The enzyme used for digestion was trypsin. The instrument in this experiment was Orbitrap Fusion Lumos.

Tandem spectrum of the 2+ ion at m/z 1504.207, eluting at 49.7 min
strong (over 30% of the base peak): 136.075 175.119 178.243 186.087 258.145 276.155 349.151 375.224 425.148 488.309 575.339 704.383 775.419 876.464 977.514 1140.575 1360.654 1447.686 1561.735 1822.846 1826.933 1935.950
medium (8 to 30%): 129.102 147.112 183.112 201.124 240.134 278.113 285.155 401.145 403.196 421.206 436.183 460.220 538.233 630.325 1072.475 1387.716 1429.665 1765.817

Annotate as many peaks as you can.
y1 = 147.112; y2 = 276.155; y3 = 375.224; y4 = 488.309; y5 = 575.339; y6 = 704.383; y7 = 775.419; y8 = 876.464; y9 = 977.514; y10 = 1140.575; y12 = 1360.654; y13 = 1447.686; y14 = 1561.735; y16 = 1765.817; y17 = 1822.846; y18 = 1935.950; b2 = 201.124; b4 = 421.206; b10 = 1072.475; y1-H2O = 129.102; y2-H2O = 258.145; b2-H2O = 183.112; b4-H2O = 403.196; b6-H2O = 630.325; internal GQ = 186.087; internal GGY = 278.113; internal GQV = 285.155; internal YGQ = 349.151; internal GGYM(+15.99) = 425.148; internal SYGQ = 436.183; Y immonium = 136.075

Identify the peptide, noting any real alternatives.
LSYGQVGGYM(+15.99)IGGFNSGYYTTAESIVEK (prob. 99%)

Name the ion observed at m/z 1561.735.
Peak at m/z 1561.735, assigned y14: the last 14 residues (NSGYYTTAESIVEK), charge 1+.